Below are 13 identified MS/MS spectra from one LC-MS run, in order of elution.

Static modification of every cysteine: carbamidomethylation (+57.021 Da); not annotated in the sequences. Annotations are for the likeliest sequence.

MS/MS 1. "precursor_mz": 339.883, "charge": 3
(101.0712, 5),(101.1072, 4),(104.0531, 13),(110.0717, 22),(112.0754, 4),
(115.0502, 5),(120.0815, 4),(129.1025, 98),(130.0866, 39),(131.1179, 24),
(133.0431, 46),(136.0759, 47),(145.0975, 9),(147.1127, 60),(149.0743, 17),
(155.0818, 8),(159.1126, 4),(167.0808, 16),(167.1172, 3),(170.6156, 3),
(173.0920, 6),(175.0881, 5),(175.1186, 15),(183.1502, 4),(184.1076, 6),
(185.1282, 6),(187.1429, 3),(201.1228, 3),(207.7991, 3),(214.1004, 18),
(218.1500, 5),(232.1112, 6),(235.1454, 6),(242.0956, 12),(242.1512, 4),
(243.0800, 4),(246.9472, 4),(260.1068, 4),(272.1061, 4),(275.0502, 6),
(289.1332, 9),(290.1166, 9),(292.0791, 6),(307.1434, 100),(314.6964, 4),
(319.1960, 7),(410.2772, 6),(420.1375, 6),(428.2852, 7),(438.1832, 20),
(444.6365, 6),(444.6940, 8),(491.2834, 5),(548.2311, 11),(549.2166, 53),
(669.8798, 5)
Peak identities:
ion	m/z
a1	101.1072
y1-H2O	129.1025
y1-NH3	130.0866
y1	147.1127
y2-NH3	201.1228
y2	218.1500
y3	319.1960
b4-H2O	410.2772
b4	428.2852
y5	491.2834
ID: KVVTVTATAK
How sure: confident, 98%
Backbone bonds with an ion: 5 of 9 | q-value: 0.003

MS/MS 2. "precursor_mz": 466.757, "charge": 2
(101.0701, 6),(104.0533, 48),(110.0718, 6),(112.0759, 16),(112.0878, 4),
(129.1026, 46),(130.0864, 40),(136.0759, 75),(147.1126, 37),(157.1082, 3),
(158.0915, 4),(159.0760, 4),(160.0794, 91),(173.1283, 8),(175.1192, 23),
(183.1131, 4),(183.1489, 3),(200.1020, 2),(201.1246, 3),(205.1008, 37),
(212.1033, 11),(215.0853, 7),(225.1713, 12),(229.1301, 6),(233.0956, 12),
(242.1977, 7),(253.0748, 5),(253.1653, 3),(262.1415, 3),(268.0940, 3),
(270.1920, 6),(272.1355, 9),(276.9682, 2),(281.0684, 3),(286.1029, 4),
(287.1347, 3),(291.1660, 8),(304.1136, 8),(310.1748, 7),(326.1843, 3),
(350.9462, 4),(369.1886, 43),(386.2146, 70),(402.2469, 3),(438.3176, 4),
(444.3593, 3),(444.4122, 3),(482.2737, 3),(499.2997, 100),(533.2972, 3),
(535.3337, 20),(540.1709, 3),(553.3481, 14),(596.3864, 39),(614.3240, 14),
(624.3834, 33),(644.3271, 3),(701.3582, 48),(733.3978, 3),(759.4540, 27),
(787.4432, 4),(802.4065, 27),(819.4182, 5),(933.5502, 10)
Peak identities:
ion	m/z
Q immonium	101.0701
y1-H2O	129.1026
y1-NH3	130.0864
y1	147.1126
a2	173.1283
b2-H2O	183.1131
b2	201.1246
y3	291.1660
y5	533.2972
y6-NH3	644.3271
y8	819.4182
ID: ISAQLEGSK
How sure: fairly confident, 90%
Backbone bonds with an ion: 5 of 8 | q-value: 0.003
Probable second peptide in the scan: MTSDIPNR (2+, m/z 467.23): y1 175.1192, b2 233.0956, y3 386.2146, y4 499.2997, y5 614.3240, y6 701.3582, y7 802.4065

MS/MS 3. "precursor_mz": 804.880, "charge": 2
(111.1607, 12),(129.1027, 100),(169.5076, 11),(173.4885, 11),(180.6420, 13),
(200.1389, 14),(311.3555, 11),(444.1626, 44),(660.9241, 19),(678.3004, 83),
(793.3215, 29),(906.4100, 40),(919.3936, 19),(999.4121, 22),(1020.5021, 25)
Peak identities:
ion	m/z
b2	200.1389
y7	678.3004
y8	793.3215
y9	906.4100
ID: AKETCILDAGCGTGR
How sure: fairly confident, 90%
Backbone bonds with an ion: 4 of 14 | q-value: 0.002

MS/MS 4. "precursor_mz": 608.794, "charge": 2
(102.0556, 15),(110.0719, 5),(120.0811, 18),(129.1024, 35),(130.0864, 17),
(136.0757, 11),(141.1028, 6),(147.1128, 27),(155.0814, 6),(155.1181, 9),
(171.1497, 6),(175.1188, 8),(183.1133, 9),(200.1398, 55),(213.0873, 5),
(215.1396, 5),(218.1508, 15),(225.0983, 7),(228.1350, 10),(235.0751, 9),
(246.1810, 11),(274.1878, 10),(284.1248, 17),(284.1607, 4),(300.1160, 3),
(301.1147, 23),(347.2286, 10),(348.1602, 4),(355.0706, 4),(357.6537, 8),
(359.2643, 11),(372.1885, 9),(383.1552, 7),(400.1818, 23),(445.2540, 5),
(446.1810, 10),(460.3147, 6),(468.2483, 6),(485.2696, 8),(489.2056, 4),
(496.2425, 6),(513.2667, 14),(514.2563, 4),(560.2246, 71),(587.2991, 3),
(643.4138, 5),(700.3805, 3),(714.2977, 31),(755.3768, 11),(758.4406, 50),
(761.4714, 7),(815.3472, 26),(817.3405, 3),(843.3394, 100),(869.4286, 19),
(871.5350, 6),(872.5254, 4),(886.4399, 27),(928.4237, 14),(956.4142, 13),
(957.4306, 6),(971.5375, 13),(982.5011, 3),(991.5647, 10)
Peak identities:
ion	m/z
F immonium	120.0811
Y immonium	136.0757
y1	175.1188
b2	235.0751
b3-CH4SO	284.1607
b3	348.1602
y4	445.2540
y6	755.3768
y7	869.4286
y8	982.5011
ID: M(+15.99)SINFYVNGR
How sure: fairly confident, 90%
Backbone bonds with an ion: 5 of 9 | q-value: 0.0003

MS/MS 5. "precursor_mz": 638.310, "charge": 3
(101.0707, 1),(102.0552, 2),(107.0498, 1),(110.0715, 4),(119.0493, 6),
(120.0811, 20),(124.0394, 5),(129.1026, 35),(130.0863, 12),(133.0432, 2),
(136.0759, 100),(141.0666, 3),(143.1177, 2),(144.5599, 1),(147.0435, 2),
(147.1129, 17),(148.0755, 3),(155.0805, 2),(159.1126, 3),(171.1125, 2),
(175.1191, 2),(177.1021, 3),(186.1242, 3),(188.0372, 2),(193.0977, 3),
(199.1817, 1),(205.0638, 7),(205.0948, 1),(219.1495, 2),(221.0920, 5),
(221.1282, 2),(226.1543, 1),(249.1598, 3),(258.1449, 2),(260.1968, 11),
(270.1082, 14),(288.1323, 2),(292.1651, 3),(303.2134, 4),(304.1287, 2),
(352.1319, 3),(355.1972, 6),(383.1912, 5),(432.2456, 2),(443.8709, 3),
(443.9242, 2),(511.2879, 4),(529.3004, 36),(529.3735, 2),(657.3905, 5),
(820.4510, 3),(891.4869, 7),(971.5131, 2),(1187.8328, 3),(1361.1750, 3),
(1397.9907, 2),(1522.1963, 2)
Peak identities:
ion	m/z
F immonium	120.0811
y1-H2O	129.1026
y1-NH3	130.0863
Y immonium	136.0759
internal VA-CO	143.1177
y1	147.1129
internal PG	155.0805
internal VA	171.1125
a2	193.0977
internal GM(+15.99)	205.0638
b2	221.0920
internal KP	226.1543
internal SVA	258.1449
y2	260.1968
internal PGD	270.1082
internal YK	292.1651
b3-CH4SO	304.1287
internal M(+15.99)GF	352.1319
internal PGDL	383.1912
y4	432.2456
y5-H2O	511.2879
y5	529.3004
y6	657.3905
y7	820.4510
y8	891.4869
ID: YGM(+15.99)GFYTSVAYKPGDLK
How sure: confident, 99%
Backbone bonds with an ion: 8 of 16 | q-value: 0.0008

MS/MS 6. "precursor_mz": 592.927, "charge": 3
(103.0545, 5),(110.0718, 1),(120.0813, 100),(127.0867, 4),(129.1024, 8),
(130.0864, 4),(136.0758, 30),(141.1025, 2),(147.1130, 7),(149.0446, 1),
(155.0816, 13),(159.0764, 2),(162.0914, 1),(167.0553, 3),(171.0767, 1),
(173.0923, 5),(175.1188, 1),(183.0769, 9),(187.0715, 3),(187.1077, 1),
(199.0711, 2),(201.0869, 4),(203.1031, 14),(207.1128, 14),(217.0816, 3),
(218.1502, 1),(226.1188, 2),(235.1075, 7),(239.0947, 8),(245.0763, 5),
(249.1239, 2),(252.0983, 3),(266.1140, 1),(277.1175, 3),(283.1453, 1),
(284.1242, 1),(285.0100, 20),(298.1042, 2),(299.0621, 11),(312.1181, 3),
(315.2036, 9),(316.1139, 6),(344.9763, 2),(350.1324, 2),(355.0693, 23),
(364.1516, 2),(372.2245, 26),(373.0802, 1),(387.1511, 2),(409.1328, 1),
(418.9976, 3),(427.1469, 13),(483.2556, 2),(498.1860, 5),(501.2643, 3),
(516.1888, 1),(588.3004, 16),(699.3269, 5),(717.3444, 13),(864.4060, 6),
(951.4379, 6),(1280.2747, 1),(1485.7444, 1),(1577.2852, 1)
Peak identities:
ion	m/z
F immonium	120.0813
internal GP-CO	127.0867
y1-H2O	129.1024
y1-NH3	130.0864
Y immonium	136.0758
y1	147.1130
internal GP	155.0816
internal DA-CO	159.0764
a2	173.0923
b2-H2O	183.0769
internal DA	187.0715
internal ES-H2O	199.0711
b2	201.0869
internal AY-CO	207.1128
internal ES	217.0816
y2	218.1502
internal GPA	226.1188
internal AY	235.1075
internal ED	245.0763
internal FE-CO	249.1239
internal EGP-H2O	266.1140
internal FE	277.1175
internal EGP	284.1242
internal AED-H2O	298.1042
b3-H2O	312.1181
y3	315.2036
internal AED	316.1139
internal DAY	350.1324
internal SFE	364.1516
y4	372.2245
internal AEDA	387.1511
b4-H2O	427.1469
y5-H2O	483.2556
b5-H2O	498.1860
y5	501.2643
b5	516.1888
y6	588.3004
y7-H2O	699.3269
y7	717.3444
y8	864.4060
y9	951.4379
ID: EAEDAYFSFESEGPAK
How sure: confident, 99%
Backbone bonds with an ion: 11 of 15 | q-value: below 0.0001

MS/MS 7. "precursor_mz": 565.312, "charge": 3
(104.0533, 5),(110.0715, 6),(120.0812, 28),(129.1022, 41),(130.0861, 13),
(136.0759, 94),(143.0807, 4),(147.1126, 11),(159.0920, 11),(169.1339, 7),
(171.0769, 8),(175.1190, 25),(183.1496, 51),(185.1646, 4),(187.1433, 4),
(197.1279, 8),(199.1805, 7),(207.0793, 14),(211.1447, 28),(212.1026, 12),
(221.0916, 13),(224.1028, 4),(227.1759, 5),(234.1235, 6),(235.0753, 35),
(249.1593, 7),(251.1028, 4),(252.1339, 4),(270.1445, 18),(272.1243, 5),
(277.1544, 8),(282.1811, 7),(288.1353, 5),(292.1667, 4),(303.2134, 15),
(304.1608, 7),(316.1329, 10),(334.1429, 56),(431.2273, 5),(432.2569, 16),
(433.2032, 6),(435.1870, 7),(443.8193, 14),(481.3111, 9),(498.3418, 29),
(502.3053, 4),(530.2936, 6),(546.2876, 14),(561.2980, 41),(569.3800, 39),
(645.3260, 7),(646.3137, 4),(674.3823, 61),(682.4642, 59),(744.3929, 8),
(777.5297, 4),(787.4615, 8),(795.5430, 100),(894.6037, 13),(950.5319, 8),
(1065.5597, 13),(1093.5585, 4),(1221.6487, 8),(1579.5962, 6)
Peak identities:
ion	m/z
y1-H2O	129.1022
y1-NH3	130.0861
Y immonium	136.0759
y1	147.1126
a2	169.1339
b2	197.1279
internal GVD	272.1243
y2	303.2134
internal PLYG	431.2273
y3	432.2569
internal YGVD	435.1870
a5	502.3053
b5	530.2936
y4	561.2980
internal PLYGVD	645.3260
y5	674.3823
b7	744.3929
y6	787.4615
y7	950.5319
y8	1065.5597
y10	1221.6487
ID: VPLYGVDYLIEERK
How sure: confident, 99%
Backbone bonds with an ion: 11 of 13 | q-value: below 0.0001
Probable second peptide in the scan: M(+15.99)SVILAPLIR (2+, m/z 564.85): y1 175.1190, b2 235.0753, b3 334.1429, y4 498.3418, y5 569.3800, y6 682.4642, y7 795.5430

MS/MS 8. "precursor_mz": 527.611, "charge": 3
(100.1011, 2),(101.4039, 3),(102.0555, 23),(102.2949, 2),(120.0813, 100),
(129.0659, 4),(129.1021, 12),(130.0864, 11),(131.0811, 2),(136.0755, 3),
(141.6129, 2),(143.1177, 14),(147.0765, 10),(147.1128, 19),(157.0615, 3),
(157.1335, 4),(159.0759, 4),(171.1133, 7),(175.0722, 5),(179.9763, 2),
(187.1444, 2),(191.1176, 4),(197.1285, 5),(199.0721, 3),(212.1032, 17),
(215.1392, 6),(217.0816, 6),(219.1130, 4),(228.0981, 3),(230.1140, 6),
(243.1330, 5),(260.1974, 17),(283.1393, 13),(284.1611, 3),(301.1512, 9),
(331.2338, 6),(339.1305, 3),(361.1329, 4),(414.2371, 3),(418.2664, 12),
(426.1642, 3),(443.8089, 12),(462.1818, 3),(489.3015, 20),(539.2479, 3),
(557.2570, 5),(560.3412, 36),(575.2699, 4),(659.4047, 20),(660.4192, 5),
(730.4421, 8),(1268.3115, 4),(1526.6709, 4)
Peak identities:
ion	m/z
E immonium	102.0555
F immonium	120.0813
y1-H2O	129.1021
y1-NH3	130.0864
internal SA-CO	131.0811
internal AV-CO	143.1177
a2	147.0765
y1	147.1128
b2-H2O	157.0615
internal SA	159.0759
internal AV	171.1133
b2	175.0722
internal TL-CO	187.1444
internal FA-CO	191.1176
internal TL-H2O	197.1285
internal DT-H2O	199.0721
internal AAS-H2O	212.1032
internal TL	215.1392
internal DT	217.0816
internal FA	219.1130
b3-H2O	228.0981
internal AAS	230.1140
internal LE	243.1330
y2	260.1974
internal AASA	301.1512
y3	331.2338
b4	361.1329
y4	418.2664
b5	462.1818
y5	489.3015
b6-H2O	557.2570
y6	560.3412
b6	575.2699
y7	659.4047
y8	730.4421
ID: SSADTLEFAVAASALK
How sure: confident, 99%
Backbone bonds with an ion: 12 of 15 | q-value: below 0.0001

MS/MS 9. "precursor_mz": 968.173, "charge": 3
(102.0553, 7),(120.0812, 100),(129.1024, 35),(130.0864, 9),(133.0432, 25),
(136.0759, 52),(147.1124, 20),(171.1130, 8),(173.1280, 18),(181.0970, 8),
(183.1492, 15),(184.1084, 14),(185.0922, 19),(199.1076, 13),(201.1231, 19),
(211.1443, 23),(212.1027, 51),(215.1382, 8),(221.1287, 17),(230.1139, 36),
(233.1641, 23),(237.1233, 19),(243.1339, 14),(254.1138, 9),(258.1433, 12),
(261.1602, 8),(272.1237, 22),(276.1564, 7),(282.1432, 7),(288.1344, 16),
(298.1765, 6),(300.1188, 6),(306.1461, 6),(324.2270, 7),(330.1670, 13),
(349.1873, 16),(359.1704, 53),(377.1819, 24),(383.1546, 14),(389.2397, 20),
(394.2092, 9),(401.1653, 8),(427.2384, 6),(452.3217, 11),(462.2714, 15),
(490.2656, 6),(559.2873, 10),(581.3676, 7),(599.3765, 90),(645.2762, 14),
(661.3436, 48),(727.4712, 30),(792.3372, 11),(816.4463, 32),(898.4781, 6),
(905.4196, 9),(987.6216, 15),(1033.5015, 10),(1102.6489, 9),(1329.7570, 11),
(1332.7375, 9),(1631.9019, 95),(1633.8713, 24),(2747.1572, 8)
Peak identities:
ion	m/z
E immonium	102.0553
F immonium	120.0812
y1-H2O	129.1024
y1-NH3	130.0864
Y immonium	136.0759
y1	147.1124
internal PT-CO	171.1130
internal IS-CO	173.1280
internal PT-H2O	181.0970
internal PI-CO	183.1492
internal PT	199.1076
internal IS	201.1231
internal PI	211.1443
b3-H2O	212.1027
internal LE-CO	215.1382
b3	230.1139
internal FI-CO	233.1641
internal LE	243.1339
y2-H2O	258.1433
internal FI	261.1602
y2	276.1564
internal GTF-H2O	288.1344
internal GTF	306.1461
internal PII	324.2270
internal SLE	330.1670
a4	349.1873
b4-H2O	359.1704
b4	377.1819
y3	389.2397
internal IKPI	452.3217
a5	462.2714
b5	490.2656
b6-H2O	559.2873
y5-H2O	581.3676
y5	599.3765
internal PTTTED	645.2762
y6	727.4712
y14 2+	816.4463
y8	987.6216
y9	1102.6489
y11	1332.7375
y14	1631.9019
ID: AGTFISLESTTYPTTTEDFIKPIIEK
How sure: fairly confident, 90%
Backbone bonds with an ion: 12 of 25 | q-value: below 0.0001

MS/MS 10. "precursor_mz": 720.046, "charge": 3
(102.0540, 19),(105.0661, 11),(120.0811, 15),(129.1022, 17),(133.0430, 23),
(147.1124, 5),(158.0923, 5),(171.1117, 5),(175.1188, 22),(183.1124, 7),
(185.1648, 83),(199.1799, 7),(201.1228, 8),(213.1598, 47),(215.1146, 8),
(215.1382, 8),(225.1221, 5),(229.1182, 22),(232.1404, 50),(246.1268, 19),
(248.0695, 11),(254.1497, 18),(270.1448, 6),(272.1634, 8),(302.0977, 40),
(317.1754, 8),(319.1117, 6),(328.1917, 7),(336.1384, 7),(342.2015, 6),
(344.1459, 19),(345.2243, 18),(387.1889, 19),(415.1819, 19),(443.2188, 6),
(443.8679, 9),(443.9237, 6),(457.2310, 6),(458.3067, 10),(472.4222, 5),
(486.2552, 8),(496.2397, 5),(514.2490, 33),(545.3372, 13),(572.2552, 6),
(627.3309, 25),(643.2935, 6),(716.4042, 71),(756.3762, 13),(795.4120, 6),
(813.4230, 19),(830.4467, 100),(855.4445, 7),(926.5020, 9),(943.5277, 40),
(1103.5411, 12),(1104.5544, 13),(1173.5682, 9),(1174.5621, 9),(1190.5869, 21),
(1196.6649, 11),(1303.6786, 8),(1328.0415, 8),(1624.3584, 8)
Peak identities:
ion	m/z
E immonium	102.0540
C(cam) immonium	133.0430
y1-NH3	158.0923
internal VA	171.1117
y1	175.1188
internal IS-H2O	183.1124
a2	185.1648
internal IS	201.1228
b2	213.1598
y2-NH3	215.1146
internal DL	229.1182
y2	232.1404
internal SC	248.0695
internal ADD	302.0977
internal LVE	342.2015
internal DDL	344.1459
y3	345.2243
internal ADDL	415.1819
internal DLVE	457.2310
y4	458.3067
a5	486.2552
b5-H2O	496.2397
b5	514.2490
y5	545.3372
b6	627.3309
y7	716.4042
y8-NH3	813.4230
y8	830.4467
b8	855.4445
y9-NH3	926.5020
y9	943.5277
y11-NH3	1173.5682
y11-NH3 isotope	1174.5621
y11	1190.5869
y12	1303.6786
ID: LVADDLVEISCLNGNSLIGR
How sure: confident, 98%
Backbone bonds with an ion: 13 of 19 | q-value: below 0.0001

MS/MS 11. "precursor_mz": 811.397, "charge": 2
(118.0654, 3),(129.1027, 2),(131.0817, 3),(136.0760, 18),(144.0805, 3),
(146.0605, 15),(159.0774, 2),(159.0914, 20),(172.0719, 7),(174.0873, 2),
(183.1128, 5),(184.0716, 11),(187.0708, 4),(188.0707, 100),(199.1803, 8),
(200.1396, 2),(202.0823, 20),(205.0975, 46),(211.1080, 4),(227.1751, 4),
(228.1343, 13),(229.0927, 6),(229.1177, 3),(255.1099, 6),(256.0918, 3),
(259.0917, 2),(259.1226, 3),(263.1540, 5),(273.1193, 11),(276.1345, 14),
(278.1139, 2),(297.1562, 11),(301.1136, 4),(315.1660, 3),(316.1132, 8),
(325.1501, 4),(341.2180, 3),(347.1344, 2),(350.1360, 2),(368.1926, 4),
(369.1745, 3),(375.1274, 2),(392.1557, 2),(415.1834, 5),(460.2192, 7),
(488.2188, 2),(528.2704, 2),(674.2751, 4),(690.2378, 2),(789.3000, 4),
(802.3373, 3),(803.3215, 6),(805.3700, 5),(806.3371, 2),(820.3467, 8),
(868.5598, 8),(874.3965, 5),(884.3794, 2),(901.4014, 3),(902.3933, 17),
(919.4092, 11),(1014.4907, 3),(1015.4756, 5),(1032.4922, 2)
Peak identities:
ion	m/z
Y immonium	136.0760
W immonium	159.0914
a2	200.1396
y1	205.0975
b2-NH3	211.1080
b2	228.1343
internal NGG	229.0927
internal NSA-H2O	255.1099
internal NSA	273.1193
y2	276.1345
internal GGY	278.1139
internal INS-H2O	297.1562
internal INS	315.1660
internal GEE	316.1132
b4-NH3	325.1501
internal LIN	341.2180
internal YGE	350.1360
internal NGGY	392.1557
internal GEEV	415.1834
b5-NH3	488.2188
b7-NH3	674.2751
b8-H2O	802.3373
b8-NH3	803.3215
b8	820.3467
b9-H2O	901.4014
b9-NH3	902.3933
b9	919.4092
b10-H2O	1014.4907
b10-NH3	1015.4756
b10	1032.4922
ID: LNGGYGEEVLINSAW
How sure: fairly confident, 85%
Backbone bonds with an ion: 6 of 14 | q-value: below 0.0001

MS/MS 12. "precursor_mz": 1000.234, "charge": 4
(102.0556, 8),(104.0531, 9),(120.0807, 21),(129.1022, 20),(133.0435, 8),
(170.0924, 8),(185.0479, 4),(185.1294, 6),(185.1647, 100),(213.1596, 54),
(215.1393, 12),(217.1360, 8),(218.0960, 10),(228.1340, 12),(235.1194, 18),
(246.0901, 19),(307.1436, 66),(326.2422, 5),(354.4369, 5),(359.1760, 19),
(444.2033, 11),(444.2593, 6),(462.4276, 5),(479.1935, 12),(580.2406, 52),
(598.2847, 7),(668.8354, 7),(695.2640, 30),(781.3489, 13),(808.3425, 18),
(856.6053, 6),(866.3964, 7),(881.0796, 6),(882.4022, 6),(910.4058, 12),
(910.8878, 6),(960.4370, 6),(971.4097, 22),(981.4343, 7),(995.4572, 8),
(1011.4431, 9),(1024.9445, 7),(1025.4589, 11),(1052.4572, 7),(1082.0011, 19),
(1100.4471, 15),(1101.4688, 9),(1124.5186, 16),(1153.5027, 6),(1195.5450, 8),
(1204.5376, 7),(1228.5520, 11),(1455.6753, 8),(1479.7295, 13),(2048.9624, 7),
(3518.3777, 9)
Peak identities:
ion	m/z
E immonium	102.0556
M immonium	104.0531
F immonium	120.0807
y1-H2O	129.1022
C(cam) immonium	133.0435
internal AL	185.1294
a2	185.1647
b2	213.1596
internal IT	215.1393
internal NM-CO	218.0960
internal LN	228.1340
internal PH	235.1194
internal NM	246.0901
y2	307.1436
b3	326.2422
internal LNM	359.1760
y4	479.1935
y5	580.2406
b13 2+	668.8354
y6	695.2640
y7	808.3425
y14 2+	866.3964
y16 2+	960.4370
y8	971.4097
y17 2+	1024.9445
y9	1100.4471
y20-NH3 2+	1195.5450
y10	1228.5520
y12	1455.6753
ID: VIITPHVGSSTDEAALNMIETSFENLKEYLDTGDCK
How sure: fairly confident, 90%
Backbone bonds with an ion: 15 of 35 | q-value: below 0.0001

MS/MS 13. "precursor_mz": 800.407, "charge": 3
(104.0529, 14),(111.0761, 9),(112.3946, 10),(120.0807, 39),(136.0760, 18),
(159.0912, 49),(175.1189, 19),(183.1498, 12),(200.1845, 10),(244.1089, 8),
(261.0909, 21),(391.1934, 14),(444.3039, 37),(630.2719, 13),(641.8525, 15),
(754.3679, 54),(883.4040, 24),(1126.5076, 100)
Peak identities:
ion	m/z
M immonium	104.0529
F immonium	120.0807
Y immonium	136.0760
W immonium	159.0912
y1	175.1189
internal GW	244.1089
b2	261.0909
y3	391.1934
y6	754.3679
y7	883.4040
y9	1126.5076
ID: MELGLFTPITGIGWESYLSER
How sure: fairly confident, 90%
Backbone bonds with an ion: 6 of 20 | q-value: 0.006

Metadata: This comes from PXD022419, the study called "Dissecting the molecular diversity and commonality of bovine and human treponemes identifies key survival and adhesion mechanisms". Recorded for this sample: material: cell pellet. The digestion used trypsin. Note that the instrument was Q Exactive.